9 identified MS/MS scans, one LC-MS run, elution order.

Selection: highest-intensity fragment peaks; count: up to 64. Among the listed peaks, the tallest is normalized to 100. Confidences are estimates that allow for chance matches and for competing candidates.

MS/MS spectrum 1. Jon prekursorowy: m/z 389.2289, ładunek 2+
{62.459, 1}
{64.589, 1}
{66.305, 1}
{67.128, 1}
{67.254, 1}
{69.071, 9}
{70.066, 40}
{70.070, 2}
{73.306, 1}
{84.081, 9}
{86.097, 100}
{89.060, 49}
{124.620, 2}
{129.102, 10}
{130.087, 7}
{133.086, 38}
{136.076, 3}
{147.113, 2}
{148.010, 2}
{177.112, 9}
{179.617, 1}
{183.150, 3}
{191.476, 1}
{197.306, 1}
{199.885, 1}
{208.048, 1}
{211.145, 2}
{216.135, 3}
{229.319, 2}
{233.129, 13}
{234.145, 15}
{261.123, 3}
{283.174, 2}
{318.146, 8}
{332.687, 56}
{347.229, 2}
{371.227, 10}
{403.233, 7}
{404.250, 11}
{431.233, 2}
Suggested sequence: IPYGISK 0.99
Matched peaks: imm(P) 70.07; imm(K-NH3) 84.08; imm(L/I) 86.10; y1-H2O 129.10; y1-NH3 130.09; imm(Y) 136.08; y1 147.11; a2 183.15; b2 211.15; y2-H2O 216.14; internal-PY-CO 233.13; y2 234.15; internal-PY 261.12; internal-PYG 318.15; y6^2 332.69; y3 347.23; a4 403.23; y4 404.25; b4 431.23

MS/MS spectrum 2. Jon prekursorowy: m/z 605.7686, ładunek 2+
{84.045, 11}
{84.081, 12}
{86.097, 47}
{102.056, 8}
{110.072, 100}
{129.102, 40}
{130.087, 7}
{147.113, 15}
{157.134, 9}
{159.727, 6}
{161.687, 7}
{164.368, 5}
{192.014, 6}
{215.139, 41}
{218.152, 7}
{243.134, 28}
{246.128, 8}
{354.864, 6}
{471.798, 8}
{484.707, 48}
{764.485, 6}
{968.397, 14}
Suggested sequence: IEPDDM[Oxidation]EFAK 0.90
Matched peaks: imm(E-H2O) 84.05; imm(K-NH3) 84.08; imm(L/I) 86.10; imm(E) 102.06; y1-H2O 129.10; y1-NH3 130.09; y1 147.11; a2 215.14; y2 218.15; b2 243.13; y8^2 484.71; y8 968.40

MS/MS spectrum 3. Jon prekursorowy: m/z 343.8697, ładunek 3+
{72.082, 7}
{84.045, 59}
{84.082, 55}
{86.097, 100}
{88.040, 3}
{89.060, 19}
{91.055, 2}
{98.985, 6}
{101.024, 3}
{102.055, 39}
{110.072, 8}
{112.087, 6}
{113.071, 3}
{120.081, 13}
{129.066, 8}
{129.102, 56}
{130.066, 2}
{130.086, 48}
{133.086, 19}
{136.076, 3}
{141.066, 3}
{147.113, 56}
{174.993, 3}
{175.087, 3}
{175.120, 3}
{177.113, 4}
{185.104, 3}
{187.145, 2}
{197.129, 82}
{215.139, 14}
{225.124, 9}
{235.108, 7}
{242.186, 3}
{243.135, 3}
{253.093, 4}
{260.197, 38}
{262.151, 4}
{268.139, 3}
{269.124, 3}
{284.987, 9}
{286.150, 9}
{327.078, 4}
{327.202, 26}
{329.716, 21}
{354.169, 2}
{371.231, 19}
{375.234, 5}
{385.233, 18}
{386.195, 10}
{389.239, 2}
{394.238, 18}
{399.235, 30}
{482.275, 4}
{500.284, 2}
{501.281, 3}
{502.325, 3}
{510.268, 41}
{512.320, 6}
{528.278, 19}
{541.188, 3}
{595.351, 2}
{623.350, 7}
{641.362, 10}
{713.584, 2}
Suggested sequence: ELERLEIK 0.99
Matched peaks: imm(E-H2O) 84.05; imm(K-NH3) 84.08; imm(L/I) 86.10; a1 102.06; imm(R-NH3) 112.09; y1-H2O 129.10; y1-NH3 130.09; y1 147.11; a2 215.14; b2-H2O 225.12; y2-H2O 242.19; b2 243.14; y2 260.20; internal-ER-H2O 268.14; internal-ER 286.15; y5^2 329.72; b3-H2O 354.17; y3-H2O 371.23; y6-H2O^2 385.23; y3 389.24; y6^2 394.24; internal-LER 399.24; a4 500.28; y4 502.33; b4-H2O 510.27; internal-LERL 512.32; b4 528.28; b5-H2O 623.35; b5 641.36

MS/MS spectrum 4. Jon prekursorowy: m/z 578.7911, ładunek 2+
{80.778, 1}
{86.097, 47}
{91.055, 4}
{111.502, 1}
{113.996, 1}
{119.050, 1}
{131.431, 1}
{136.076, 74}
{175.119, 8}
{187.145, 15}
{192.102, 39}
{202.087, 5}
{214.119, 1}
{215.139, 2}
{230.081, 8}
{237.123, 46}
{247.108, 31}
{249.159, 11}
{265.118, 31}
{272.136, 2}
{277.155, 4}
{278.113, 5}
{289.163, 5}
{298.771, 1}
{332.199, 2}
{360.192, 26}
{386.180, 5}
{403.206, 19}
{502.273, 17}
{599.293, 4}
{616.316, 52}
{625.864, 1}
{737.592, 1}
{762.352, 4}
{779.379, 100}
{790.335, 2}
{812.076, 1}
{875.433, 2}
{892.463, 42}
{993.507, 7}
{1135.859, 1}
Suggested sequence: YTIYNVNNR 0.99
Matched peaks: imm(L/I) 86.10; imm(Y) 136.08; y1 175.12; internal-TI-CO 187.15; internal-NV 214.12; internal-TI 215.14; a2 237.12; b2-H2O 247.11; internal-IY-CO 249.16; b2 265.12; y2-NH3 272.14; internal-IY 277.16; internal-YN 278.11; y2 289.16; b3-H2O 360.19; y3-NH3 386.18; y3 403.21; y4 502.27; y5-NH3 599.29; y5 616.32; y6-NH3 762.35; y6 779.38; y7-NH3 875.43; y7 892.46; y8 993.51

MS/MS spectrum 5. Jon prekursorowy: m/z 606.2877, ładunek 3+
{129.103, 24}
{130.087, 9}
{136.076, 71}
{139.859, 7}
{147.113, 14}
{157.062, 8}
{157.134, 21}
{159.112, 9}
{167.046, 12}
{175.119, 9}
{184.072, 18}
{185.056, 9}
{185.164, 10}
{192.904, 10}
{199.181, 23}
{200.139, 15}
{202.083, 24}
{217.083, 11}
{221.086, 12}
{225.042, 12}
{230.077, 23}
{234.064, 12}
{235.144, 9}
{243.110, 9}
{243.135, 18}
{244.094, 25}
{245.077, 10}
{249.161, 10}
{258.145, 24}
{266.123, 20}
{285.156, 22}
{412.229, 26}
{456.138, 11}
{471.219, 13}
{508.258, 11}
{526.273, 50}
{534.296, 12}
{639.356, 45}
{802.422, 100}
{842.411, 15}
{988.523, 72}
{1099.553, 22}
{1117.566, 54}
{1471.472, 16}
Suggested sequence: NDENNLESVYINHQK 0.99
Matched peaks: y1-H2O 129.10; y1-NH3 130.09; imm(Y) 136.08; y1 147.11; a2 202.08; internal-ES 217.08; b2 230.08; internal-LE 243.14; internal-EN 244.09; internal-DE 245.08; y2-NH3 258.15; internal-HQ 266.12; y3 412.23; b4-NH3 456.14; internal-ENNL 471.22; y4 526.27; y5 639.36; y6 802.42; y8 988.52; y9-H2O 1099.55; y9 1117.57

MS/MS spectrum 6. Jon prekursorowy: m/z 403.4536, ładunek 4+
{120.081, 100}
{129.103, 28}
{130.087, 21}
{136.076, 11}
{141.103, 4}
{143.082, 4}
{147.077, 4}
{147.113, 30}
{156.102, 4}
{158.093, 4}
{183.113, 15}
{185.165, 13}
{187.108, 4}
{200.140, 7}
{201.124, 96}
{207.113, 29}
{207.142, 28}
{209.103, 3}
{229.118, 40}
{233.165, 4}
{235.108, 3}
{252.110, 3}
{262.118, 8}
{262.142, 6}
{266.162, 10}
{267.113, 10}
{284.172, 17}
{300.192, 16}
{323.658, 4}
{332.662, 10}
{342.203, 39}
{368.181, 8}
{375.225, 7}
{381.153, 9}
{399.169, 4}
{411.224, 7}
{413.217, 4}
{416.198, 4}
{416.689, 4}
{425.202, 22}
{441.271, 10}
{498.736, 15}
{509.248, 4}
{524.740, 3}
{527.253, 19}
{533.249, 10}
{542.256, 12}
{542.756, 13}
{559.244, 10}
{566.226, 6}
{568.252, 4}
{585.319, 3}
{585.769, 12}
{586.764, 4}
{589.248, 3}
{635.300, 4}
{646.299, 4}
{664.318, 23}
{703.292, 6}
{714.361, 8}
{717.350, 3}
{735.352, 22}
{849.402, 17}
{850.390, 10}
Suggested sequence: LDIVSSFNAHNEHK 0.99
Matched peaks: imm(F) 120.08; y1-H2O 129.10; y1-NH3 130.09; y1 147.11; internal-VS 187.11; a2 201.12; y3^2 207.11; internal-AH 209.10; b2 229.12; internal-SF 235.11; internal-HN 252.11; internal-FN 262.12; y2-H2O 266.16; y2 284.17; internal-IVS 300.19; y5-H2O^2 323.66; y5^2 332.66; b3 342.20; y6^2 368.18; internal-HNE 381.15; y3 413.22; y7-H2O^2 416.20; y7-NH3^2 416.69; y7^2 425.20; b4 441.27; y8^2 498.74; y4-H2O 509.25; y4 527.25; y9-H2O^2 533.25; y9^2 542.26; y9^2+i 542.76; y10^2 585.77; y11^2 635.30; y5-H2O 646.30; y5 664.32; y6-H2O 717.35; y6 735.35; y7 849.40

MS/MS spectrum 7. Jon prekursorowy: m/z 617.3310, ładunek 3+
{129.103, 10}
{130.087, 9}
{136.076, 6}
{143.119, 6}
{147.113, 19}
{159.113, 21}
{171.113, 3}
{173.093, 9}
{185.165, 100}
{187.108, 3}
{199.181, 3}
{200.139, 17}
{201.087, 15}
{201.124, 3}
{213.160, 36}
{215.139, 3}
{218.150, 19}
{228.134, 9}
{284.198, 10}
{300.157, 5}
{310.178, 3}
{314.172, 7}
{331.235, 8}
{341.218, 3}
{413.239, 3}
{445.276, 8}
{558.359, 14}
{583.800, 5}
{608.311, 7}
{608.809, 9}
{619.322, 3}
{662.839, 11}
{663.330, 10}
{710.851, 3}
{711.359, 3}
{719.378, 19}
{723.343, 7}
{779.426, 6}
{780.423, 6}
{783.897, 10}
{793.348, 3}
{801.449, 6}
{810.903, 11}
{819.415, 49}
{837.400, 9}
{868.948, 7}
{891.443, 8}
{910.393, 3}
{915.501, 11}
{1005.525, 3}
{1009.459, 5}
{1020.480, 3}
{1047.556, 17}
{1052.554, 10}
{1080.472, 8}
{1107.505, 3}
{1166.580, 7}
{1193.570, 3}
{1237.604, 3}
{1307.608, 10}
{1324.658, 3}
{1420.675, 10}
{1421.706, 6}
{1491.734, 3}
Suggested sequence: IVAELSANHNQDLNLAK 0.99
Matched peaks: y1-H2O 129.10; y1-NH3 130.09; internal-VA-CO 143.12; y1 147.11; internal-VA 171.11; internal-AE-CO 173.09; a2 185.17; y2-H2O 200.14; internal-AE 201.09; y2-NH3 201.12; b2 213.16; y2 218.15; internal-LN 228.13; b3 284.20; internal-VAE 300.16; internal-AEL 314.17; y3 331.24; internal-LNL 341.22; b4 413.24; y4 445.28; y5 558.36; y10^2 583.80; y11^2 619.32; y12^2 662.84; y13-NH3^2 710.85; y13-NH3^2+i 711.36; y13^2 719.38; b8-H2O 780.42; y14^2 783.90; y7 801.45; y15-NH3^2 810.90; y15^2 819.42; y16^2 868.95; y8 915.50; y9 1052.55; y10 1166.58; y12 1324.66

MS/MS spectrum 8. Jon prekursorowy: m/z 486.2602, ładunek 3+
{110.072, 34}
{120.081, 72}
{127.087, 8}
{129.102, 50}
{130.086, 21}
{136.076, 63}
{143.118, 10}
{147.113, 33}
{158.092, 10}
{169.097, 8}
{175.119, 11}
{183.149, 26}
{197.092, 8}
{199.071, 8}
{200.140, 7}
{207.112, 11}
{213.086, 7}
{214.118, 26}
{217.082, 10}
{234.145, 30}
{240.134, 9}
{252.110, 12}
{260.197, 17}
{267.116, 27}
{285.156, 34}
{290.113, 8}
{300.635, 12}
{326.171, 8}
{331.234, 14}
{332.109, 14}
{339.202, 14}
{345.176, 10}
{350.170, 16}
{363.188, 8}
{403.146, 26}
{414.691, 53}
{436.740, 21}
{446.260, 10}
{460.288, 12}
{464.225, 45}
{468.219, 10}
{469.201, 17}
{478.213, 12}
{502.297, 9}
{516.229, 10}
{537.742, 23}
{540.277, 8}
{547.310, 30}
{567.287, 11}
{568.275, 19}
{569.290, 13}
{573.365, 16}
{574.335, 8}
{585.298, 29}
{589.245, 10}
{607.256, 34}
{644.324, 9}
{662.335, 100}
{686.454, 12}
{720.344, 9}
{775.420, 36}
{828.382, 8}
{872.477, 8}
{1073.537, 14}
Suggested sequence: VNAVSGGPIDTDALK 0.99
Matched peaks: y1-H2O 129.10; y1-NH3 130.09; y1 147.11; b2-NH3 197.09; b2 214.12; y2 260.20; b3 285.16; internal-PID 326.17; y3 331.23; internal-DTD 332.11; internal-DTDA 403.15; y8^2 436.74; y4 446.26; y5 547.31; b7-H2O 567.29; b7-NH3 568.28; b7 585.30; y6-H2O 644.32; y6 662.34; y7 775.42; y8 872.48

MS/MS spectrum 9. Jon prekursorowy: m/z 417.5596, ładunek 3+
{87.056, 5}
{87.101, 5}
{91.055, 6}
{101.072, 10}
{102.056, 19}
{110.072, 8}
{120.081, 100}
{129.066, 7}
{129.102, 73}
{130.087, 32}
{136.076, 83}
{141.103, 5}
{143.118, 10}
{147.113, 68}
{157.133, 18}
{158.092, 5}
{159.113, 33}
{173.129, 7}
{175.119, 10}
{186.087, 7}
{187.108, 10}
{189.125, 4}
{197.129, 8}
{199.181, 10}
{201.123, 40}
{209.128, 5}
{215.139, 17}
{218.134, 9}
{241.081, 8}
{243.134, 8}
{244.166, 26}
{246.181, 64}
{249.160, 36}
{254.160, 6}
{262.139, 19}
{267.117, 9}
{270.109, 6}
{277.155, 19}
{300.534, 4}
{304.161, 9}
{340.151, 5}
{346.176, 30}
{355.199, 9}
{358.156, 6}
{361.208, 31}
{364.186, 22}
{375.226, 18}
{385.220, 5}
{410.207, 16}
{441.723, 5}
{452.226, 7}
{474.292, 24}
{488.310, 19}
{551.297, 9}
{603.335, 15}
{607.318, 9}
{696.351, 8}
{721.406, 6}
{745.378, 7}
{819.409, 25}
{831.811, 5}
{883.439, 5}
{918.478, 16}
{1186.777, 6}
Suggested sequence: YLSVGQEIDVK 0.99
Matched peaks: imm(Q) 101.07; imm(E) 102.06; y1-H2O 129.10; y1-NH3 130.09; imm(Y) 136.08; y1 147.11; y2 246.18; a2 249.16; b2 277.16; b3-H2O 346.18; y3 361.21; b3 364.19; y4 474.29; y5 603.34

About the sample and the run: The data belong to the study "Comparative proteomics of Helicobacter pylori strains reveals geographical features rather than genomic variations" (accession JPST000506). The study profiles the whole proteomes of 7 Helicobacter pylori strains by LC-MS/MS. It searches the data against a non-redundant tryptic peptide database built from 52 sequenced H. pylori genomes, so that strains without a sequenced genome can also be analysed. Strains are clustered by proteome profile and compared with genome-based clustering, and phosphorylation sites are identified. The proteins underwent trypsin digestion.